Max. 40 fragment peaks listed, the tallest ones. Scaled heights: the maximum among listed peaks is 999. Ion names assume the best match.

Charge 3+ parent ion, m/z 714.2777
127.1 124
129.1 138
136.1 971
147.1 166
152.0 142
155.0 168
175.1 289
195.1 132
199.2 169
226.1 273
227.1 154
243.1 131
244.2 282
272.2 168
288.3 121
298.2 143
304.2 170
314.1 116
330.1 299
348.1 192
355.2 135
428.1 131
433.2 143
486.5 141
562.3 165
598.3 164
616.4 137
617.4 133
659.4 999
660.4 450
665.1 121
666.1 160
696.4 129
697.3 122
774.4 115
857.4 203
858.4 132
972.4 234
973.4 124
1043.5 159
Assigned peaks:
- y1 +R, 175.1
- y2 +E, 304.2
- y3 +E, 433.2
- y4 +E, 562.3
- y5 +P, 659.4
- y6 +D, 774.4
- b2 +GP, 155.0
- b3 +A, 226.1
- b4 +E, 355.2
- b7 +TAA, 598.3
- y7-98, 857.4
- y8-98, 972.4
- y9-98, 1043.5
- a2, 127.1
- y5 M+1, 660.4
- y7-98 M+1, 858.4
- y8-98 M+1, 973.4
Putative peptide: GPAETAAADSEADT(ph)DPEEER [strong, 95%]
Theoretical neutral mass: 2139.8117 Da; Bonds covered: 10 of 19; From protein: F-box only protein 31 (Fbxo31, Q3TQF0); Protein positions: 24-43; Neutral mass: 2139.811 Da; Order not shown by the fragments: G1-P2, T5-A7, A8-T14

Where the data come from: Sample source (organism): Mus musculus. Tandem mass spectra were obtained on Orbitrap Fusion Lumos. Fragments were measured at unit resolution, so match them within 0.5 m/z.